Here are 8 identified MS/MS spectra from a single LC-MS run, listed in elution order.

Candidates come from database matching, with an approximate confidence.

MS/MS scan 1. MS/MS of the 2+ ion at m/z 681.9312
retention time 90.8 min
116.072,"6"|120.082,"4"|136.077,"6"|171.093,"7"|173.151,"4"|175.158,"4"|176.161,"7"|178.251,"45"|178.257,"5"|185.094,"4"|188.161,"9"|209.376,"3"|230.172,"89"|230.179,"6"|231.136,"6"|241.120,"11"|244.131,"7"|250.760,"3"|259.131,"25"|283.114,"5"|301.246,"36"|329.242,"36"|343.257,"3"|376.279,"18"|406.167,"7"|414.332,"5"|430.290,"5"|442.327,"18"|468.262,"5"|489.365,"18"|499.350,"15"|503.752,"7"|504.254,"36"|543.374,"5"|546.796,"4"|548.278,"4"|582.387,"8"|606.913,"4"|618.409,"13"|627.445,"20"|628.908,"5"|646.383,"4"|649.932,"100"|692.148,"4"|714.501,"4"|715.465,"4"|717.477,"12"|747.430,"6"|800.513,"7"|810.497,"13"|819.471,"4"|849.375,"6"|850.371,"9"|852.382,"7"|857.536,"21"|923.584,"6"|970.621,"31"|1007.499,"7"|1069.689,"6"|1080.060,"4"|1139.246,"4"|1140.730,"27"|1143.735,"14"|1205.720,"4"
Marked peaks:
* 376.28 = y1 +K[TMT6plex]
* 489.37 = y2 +L
* 618.41 = y3 +E
* 717.48 = y4 +V
* 329.24 = b1 +[TMT6plex]-V
* 442.33 = b2 +L
* 499.35 = b3 +G
* 646.38 = b4 +M[Oxidation]
* 800.51 = y5-CH4SO
* 857.54 = y6-CH4SO
* 970.62 = y7-CH4SO
* 582.39 = b4-CH4SO
* 810.50 = b6-CH4SO
* 923.58 = b7-CH4SO
* 301.25 = a1
* 414.33 = a2
* 649.93 = precursor-CH4SO++
* 230.17 = tag ion
Likeliest peptide: [TMT6plex]-VLGM[Oxidation]VELK[TMT6plex]
Chance of being right: 99%
Cleavages seen: 7 of 7 | Organism: Desulfitobacterium hafniense

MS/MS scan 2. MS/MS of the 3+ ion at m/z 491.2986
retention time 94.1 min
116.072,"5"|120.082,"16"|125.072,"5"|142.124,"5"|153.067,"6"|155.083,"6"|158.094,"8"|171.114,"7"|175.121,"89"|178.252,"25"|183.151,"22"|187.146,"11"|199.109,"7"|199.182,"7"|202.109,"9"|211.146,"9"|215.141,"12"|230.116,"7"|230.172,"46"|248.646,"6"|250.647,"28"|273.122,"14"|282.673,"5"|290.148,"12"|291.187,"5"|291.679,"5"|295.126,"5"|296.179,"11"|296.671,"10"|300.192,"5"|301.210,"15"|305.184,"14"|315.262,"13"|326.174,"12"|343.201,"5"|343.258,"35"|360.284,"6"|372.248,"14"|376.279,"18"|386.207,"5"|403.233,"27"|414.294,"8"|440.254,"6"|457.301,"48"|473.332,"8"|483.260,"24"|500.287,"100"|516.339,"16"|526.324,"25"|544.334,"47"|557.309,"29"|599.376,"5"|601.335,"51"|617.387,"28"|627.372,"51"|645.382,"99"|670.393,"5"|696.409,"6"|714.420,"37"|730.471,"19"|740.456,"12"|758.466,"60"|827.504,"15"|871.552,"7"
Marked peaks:
* 175.12 = y1 +R
* 290.15 = y2 +D
* 403.23 = y3 +L
* 500.29 = y4 +P
* 250.65 = y4++
* 601.34 = y5 +T
* 714.42 = y6 +I
* 827.50 = y7 +L
* 343.26 = b1 +[TMT6plex]-L
* 457.30 = b2 +N
* 544.33 = b3 +S
* 645.38 = b4 +T
* 758.47 = b5 +L
* 871.55 = b6 +I
* 158.09 = y1-NH3
* 273.12 = y2-NH3
* 386.21 = y3-NH3
* 483.26 = y4-NH3
* 696.41 = y6-H2O
* 526.32 = b3-H2O
* 627.37 = b4-H2O
* 740.46 = b5-H2O
* 315.26 = a1
* 516.34 = a3
* 617.39 = a4
* 730.47 = a5
* 171.11 = int. TP-CO
* 183.15 = int. PL-CO
* 187.15 = int. TL-CO
* 199.11 = int. TP
* 211.15 = int. PL
* 215.14 = int. TL
* 326.17 = int. PLD
* 230.17 = tag ion
Likeliest peptide: [TMT6plex]-LNSTLITPLDR
Chance of being right: 99%
Cleavages seen: 10 of 10 | Organism: Desulfitobacterium hafniense

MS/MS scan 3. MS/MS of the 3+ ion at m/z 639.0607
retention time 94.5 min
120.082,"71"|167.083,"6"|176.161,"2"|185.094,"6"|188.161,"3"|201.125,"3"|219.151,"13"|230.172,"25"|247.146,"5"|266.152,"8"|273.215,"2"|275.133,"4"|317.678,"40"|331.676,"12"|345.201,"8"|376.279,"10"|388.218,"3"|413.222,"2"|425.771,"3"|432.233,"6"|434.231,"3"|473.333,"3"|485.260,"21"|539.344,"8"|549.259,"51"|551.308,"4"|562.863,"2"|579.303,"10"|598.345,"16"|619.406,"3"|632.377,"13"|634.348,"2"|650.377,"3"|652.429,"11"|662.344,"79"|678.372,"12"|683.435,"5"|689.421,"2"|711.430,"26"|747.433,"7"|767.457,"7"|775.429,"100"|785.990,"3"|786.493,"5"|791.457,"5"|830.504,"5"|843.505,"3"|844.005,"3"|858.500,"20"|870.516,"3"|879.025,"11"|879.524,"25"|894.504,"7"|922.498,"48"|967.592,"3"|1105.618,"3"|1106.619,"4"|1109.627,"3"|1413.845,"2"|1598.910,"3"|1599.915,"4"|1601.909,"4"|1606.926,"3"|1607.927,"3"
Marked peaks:
* 376.28 = y1 +K[TMT6plex]
* 539.34 = y2 +Y
* 652.43 = y3 +L
* 767.46 = y4 +D
* 562.86 = y5++ +K[TMT6plex]
* 619.41 = y6++ +I
* 785.99 = y9++ +SFV
* 345.20 = b1 +[TMT6plex]-D
* 432.23 = b2 +S
* 579.30 = b3 +F
* 678.37 = b4 +V
* 791.46 = b5 +I
* 632.38 = b7++ +K[TMT6plex]D
* 551.31 = a3
* 650.38 = a4
* 120.08 = Imm-F
* 230.17 = tag ion
* 786.49 = y9++ isotope
Likeliest peptide: [TMT6plex]-DSFVIK[TMT6plex]DLYK[TMT6plex]
Chance of being right: 99%
Cleavages seen: 9 of 9 | Organism: Desulfitobacterium hafniense

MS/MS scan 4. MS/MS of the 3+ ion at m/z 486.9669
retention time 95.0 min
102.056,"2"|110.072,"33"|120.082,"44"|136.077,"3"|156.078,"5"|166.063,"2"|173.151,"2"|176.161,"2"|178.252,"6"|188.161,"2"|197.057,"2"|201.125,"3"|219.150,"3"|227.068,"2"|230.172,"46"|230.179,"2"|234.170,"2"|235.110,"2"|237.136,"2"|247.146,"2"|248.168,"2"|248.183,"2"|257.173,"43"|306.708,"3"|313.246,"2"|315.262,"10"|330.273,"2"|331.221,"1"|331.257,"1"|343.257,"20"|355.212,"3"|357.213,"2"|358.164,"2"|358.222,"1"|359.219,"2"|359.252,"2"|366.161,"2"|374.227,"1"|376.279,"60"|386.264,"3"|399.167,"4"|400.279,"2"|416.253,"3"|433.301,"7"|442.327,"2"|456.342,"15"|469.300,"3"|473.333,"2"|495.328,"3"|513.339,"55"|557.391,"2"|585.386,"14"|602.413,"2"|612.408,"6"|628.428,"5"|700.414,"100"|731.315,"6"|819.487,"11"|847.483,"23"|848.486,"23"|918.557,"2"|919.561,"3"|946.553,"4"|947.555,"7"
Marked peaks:
* 376.28 = y1 +K[TMT6plex]
* 513.34 = y2 +H
* 257.17 = y2++
* 612.41 = y3 +V
* 306.71 = y3++
* 343.26 = b1 +[TMT6plex]-I
* 456.34 = b2 +L
* 585.39 = b3 +E
* 700.41 = b4 +D
* 847.48 = b5 +F
* 946.55 = b6 +V
* 359.25 = y1-NH3
* 495.33 = y2-H2O
* 315.26 = a1
* 557.39 = a3
* 819.49 = a5
* 918.56 = a6
* 219.15 = int. FV-CO
* 237.14 = int. VH
* 247.15 = int. FV
* 358.16 = int. LED
* 102.06 = Imm-E
* 110.07 = Imm-H
* 120.08 = Imm-F
* 230.17 = tag ion
* 848.49 = b5 isotope
Likeliest peptide: [TMT6plex]-ILEDFVHK[TMT6plex]
Chance of being right: 99%
Cleavages seen: 7 of 7 | Organism: Desulfitobacterium hafniense

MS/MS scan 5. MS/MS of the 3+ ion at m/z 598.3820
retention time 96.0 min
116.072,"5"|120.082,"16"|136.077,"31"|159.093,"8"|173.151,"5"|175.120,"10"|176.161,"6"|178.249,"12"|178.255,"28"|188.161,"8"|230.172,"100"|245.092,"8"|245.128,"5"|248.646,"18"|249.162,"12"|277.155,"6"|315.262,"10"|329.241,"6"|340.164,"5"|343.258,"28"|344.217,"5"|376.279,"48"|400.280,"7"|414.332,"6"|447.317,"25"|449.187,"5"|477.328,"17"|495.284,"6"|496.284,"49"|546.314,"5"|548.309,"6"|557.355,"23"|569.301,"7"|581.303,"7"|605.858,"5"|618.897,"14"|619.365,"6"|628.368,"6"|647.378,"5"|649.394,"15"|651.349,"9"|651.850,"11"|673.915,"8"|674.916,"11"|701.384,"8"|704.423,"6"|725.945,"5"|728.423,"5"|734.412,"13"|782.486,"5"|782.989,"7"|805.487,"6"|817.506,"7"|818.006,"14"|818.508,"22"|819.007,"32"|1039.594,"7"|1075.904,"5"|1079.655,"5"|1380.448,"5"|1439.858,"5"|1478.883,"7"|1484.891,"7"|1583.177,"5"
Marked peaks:
* 376.28 = y1 +K[TMT6plex]
* 447.32 = y2 +A
* 619.37 = y4 +GD
* 618.90 = y7++ +FIK[TMT6plex]
* 725.95 = y9++ +VD
* 343.26 = b1 +[TMT6plex]-I
* 557.36 = b3 +VD
* 704.42 = b4 +F
* 817.51 = b5 +I
* 673.92 = b8++ +K[TMT6plex]GD
* 315.26 = a1
* 414.33 = a2
* 120.08 = Imm-F
* 230.17 = tag ion
Likeliest peptide: [TMT6plex]-IVDFIK[TMT6plex]GDAK[TMT6plex]
Chance of being right: 99%
Cleavages seen: 7 of 9 | Organism: Desulfitobacterium hafniense

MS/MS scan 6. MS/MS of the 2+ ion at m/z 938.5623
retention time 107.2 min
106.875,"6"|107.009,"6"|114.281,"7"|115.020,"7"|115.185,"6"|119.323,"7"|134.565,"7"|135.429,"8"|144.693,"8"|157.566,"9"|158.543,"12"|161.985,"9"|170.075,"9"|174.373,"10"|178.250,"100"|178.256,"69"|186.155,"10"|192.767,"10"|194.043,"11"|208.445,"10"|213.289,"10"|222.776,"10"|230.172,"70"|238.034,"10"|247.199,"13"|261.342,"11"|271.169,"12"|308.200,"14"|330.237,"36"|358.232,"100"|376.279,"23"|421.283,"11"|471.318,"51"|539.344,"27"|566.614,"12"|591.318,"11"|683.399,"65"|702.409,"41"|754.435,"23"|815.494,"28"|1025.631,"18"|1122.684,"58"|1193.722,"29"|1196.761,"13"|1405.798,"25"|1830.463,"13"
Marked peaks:
* 376.28 = y1 +K[TMT6plex]
* 539.34 = y2 +Y
* 702.41 = y3 +Y
* 815.49 = y4 +L
* 1025.63 = y6 +PL
* 1122.68 = y7 +P
* 1193.72 = y8 +A
* 1405.80 = y10 +PD
* 358.23 = b1 +[TMT6plex]-Q
* 471.32 = b2 +L
* 683.40 = b4 +PD
* 754.44 = b5 +A
* 330.24 = a1
* 308.20 = int. PPL
* 421.28 = int. PPLL
* 591.32 = int. PDAPPL
* 230.17 = tag ion
Likeliest peptide: [TMT6plex]-QLPDAPPLLYYK[TMT6plex]
Chance of being right: 99%
Cleavages seen: 9 of 11 | Organism: Desulfitobacterium hafniense

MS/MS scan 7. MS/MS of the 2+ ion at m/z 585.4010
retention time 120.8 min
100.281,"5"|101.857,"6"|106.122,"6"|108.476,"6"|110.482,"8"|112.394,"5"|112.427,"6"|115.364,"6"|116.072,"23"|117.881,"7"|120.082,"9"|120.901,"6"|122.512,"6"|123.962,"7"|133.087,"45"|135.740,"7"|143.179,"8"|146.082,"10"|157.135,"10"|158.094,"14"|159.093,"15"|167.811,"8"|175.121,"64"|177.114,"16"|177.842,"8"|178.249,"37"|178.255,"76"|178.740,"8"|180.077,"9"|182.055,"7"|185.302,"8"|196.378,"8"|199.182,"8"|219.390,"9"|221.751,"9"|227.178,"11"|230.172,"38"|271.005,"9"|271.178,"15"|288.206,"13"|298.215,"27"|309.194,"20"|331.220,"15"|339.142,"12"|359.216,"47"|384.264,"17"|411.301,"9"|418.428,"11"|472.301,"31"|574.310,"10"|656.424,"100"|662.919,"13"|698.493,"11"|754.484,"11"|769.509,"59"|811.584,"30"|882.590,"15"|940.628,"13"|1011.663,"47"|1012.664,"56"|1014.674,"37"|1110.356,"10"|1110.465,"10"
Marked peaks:
* 175.12 = y1 +R
* 288.21 = y2 +L
* 698.49 = y6
* 811.58 = y7 +I
* 359.22 = b1 +[TMT6plex]-E
* 472.30 = b2 +I
* 656.42 = b4 +LA
* 769.51 = b5 +I
* 882.59 = b6 +L
* 158.09 = y1-NH3
* 271.18 = y2-NH3
* 384.26 = y3-NH3
* 331.22 = a1
* 298.22 = int. ILA
* 411.30 = int. ILAI
* 230.17 = tag ion
Likeliest peptide: [TMT6plex]-EILAILLR
Chance of being right: 98%
Cleavages seen: 6 of 7 | Organism: Desulfitobacterium hafniense

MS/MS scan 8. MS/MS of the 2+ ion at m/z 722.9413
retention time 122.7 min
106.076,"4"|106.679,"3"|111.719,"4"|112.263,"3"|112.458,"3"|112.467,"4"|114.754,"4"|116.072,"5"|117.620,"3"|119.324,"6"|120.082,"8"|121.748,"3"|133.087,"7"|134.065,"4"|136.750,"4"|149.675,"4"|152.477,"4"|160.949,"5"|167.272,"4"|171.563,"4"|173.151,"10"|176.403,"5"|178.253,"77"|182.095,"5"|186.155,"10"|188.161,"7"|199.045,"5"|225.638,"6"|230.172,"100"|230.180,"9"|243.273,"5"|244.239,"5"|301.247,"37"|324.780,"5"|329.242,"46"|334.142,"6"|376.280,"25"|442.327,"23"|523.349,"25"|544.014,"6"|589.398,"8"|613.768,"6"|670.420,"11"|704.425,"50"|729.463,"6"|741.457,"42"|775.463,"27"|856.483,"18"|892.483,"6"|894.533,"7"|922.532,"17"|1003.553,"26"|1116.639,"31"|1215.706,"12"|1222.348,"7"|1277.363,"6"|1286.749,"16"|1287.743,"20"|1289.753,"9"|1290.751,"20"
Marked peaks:
* 376.28 = y1 +K[TMT6plex]
* 523.35 = y2 +F
* 670.42 = y3 +F
* 741.46 = y4 +A
* 856.48 = y5 +D
* 1003.55 = y6 +F
* 1116.64 = y7 +L
* 329.24 = b1 +[TMT6plex]-V
* 442.33 = b2 +L
* 589.40 = b3 +F
* 704.43 = b4 +D
* 775.46 = b5 +A
* 922.53 = b6 +F
* 301.25 = a1
* 894.53 = a6
* 334.14 = int. FDA
* 120.08 = Imm-F
* 230.17 = tag ion
Likeliest peptide: [TMT6plex]-VLFDAFFK[TMT6plex]
Chance of being right: 99%
Cleavages seen: 7 of 7 | Organism: Desulfitobacterium hafniense

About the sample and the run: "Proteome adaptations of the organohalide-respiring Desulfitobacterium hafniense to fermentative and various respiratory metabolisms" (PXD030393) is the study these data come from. Source species: Desulfitobacterium hafniense DCB-2. Conditions of this sample: strain: DCB-2; material: cells; extract: OFF-Gel peptide fraction; fraction: 06. Digestion protease: trypsin. Acquisition details: instrument Orbitrap Fusion Lumos, fragmentation HCD.